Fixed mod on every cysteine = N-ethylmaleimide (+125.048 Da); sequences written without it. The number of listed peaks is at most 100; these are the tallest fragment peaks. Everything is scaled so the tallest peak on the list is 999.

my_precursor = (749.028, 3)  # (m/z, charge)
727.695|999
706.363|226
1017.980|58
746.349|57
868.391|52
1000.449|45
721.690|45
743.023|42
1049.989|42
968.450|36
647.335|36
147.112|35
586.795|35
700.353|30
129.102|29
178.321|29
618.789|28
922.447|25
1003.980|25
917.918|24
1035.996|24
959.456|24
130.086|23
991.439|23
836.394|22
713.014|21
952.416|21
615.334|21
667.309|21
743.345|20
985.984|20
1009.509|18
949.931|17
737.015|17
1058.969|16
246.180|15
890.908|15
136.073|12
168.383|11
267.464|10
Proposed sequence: RGM(ox)VFSEEQRPGTPM(ox)YTVK
Posterior probability: 90%
Close rivals: -
PTMs: oxidation on M3 and oxidation on M15; Formula: C96H153N27O31S2; Theoretical neutral mass: 2244.0667 Da; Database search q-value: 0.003; Precursor neutral mass: 2244.062 Da
Assigned peaks:
mz,ion
129.102,y1-H2O+
130.086,y1-NH3+
136.073,imm(Y)
147.112,y1+
246.180,y2+
615.334,y11-CH4SO++
618.789,b10++
647.335,y11++
667.309,b11++
727.695,parent-CH4SO+++
743.023,parent-H2O+++
743.345,parent-NH3+++
746.349,b13++
868.391,b15++
949.931,b16++
952.416,b8+
991.439,b17-H2O++
1000.449,b17++
1009.509,y9+
1049.989,b18++

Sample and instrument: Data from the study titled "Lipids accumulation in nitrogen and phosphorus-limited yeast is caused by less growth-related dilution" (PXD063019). Organisms in this study: Yarrowia lipolytica and Rhodotorula toruloides. Recorded for this sample: strain: IFO0880; material: cells; method: label-free data-dependent acquisition, Orbitrap Fusion Lumos. The digestion used trypsin. Note that fragmentation was by HCD.